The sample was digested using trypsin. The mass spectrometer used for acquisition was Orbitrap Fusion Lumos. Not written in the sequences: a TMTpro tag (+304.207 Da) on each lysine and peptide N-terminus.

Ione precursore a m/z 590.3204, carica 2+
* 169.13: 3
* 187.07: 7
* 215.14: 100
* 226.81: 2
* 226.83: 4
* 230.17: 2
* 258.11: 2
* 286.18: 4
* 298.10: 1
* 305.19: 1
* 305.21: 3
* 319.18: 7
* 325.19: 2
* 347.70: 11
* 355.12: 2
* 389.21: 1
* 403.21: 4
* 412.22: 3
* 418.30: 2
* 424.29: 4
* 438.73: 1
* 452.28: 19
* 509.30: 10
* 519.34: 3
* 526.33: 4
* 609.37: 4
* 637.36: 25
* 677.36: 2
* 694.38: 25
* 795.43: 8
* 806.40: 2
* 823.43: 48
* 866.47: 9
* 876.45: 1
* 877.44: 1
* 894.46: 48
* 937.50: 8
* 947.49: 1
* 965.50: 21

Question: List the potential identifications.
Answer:
- FGQGEAAPV: almost certain, 99%

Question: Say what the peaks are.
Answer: 215.14: y2; 286.18: y3; 452.28: b1; 509.30: b2; 637.36: b3; 694.38: b4; 823.43: b5; 894.46: b6; 965.50: b7; 677.36: b4-NH3; 806.40: b5-NH3; 876.45: b6-H2O; 877.44: b6-NH3; 947.49: b7-H2O; 424.29: a1; 609.37: a3; 795.43: a5; 866.47: a6; 937.50: a7; 187.07: GE internal; 258.11: GEA internal; 305.21: cleaved tag

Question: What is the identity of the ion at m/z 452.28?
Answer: You are looking at b1 at m/z 452.28, which corresponds to the first residue (F), charge 1+.

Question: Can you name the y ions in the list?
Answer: y2 and y3.

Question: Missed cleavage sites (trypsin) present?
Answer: Zero.